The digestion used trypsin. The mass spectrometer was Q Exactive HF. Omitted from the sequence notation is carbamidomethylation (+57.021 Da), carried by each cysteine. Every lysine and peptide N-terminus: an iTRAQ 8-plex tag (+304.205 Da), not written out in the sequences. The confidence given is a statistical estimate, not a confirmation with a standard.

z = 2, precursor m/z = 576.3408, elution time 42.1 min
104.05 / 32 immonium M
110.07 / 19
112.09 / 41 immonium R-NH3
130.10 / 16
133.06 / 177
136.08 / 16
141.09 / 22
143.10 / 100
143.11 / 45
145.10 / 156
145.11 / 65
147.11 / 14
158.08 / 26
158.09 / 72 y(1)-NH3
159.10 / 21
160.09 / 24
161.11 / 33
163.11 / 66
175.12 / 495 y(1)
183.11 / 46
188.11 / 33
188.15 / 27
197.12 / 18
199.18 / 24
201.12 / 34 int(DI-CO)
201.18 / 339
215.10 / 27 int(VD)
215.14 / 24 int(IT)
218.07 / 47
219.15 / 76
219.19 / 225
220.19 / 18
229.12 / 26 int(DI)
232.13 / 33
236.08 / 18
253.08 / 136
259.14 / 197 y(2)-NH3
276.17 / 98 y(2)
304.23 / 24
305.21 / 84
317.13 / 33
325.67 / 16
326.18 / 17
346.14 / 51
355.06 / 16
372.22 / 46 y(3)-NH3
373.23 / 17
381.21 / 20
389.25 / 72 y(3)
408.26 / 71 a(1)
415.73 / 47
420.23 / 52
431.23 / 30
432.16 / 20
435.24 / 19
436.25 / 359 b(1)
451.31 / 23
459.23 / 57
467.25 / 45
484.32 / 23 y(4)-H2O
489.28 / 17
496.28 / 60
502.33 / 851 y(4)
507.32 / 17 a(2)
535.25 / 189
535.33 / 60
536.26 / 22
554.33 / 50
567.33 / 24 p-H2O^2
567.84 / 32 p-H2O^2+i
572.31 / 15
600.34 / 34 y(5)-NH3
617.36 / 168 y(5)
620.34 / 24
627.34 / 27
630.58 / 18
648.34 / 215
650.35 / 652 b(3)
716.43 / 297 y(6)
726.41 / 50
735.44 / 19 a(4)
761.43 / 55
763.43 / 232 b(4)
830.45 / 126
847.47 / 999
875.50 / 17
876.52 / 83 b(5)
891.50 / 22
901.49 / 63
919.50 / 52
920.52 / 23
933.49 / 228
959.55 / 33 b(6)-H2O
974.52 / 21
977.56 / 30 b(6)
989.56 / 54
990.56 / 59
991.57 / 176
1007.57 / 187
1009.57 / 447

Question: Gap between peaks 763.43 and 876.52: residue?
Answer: The gap is 113.09, which matches leucine or isoleucine (L/I), residue mass 113.08.

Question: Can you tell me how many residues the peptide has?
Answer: 7 amino acid residues.

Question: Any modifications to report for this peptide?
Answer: No, none to report.

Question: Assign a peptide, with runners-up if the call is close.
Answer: MVDIITR, 0.98

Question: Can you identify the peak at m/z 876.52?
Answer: Peak m/z 876.52 -> b(5): the first 5 residues (MVDII), charge 1+.